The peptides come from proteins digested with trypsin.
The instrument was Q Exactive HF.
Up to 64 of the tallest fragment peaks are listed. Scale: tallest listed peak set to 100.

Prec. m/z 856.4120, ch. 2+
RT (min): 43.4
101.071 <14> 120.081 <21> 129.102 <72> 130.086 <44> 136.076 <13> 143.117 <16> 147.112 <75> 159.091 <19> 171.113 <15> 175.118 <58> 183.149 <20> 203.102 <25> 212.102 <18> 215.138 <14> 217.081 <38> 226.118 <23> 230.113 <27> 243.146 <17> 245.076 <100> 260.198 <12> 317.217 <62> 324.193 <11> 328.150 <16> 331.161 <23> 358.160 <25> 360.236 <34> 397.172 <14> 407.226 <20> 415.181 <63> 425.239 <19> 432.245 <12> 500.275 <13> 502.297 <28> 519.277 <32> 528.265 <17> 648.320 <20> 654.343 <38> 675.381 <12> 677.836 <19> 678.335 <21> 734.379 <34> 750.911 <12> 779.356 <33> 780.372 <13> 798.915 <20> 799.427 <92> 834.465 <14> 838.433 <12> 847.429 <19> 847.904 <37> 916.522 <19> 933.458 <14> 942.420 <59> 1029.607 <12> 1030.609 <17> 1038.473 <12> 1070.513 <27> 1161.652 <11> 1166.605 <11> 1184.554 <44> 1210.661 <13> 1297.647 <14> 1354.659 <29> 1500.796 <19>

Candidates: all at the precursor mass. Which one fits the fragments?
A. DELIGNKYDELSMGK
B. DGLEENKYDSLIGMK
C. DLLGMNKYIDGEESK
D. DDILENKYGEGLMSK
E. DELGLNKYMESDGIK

E

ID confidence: very strong
Peak labels: 129.10 is y1-H2O, 130.09 is y1-NH3, 136.08 is imm(Y), 143.12 is internal-LG-CO, 147.11 is y1, 171.11 is internal-LG, 217.08 is a2, 243.15 is internal-NK, 245.08 is b2, 260.20 is y2, 317.22 is y3, 358.16 is b3, 397.17 is b4-H2O, 415.18 is b4, 432.25 is y4, 519.28 is y5, 528.27 is b5, 648.32 is y6, 677.84 is y12++, 678.34 is y12++ isotope, 734.38 is y13++, 779.36 is y7, 847.90 is p-NH3++, 933.46 is b8, 942.42 is y8, 1070.51 is y9, 1184.55 is y10, 1297.65 is y11, 1354.66 is y12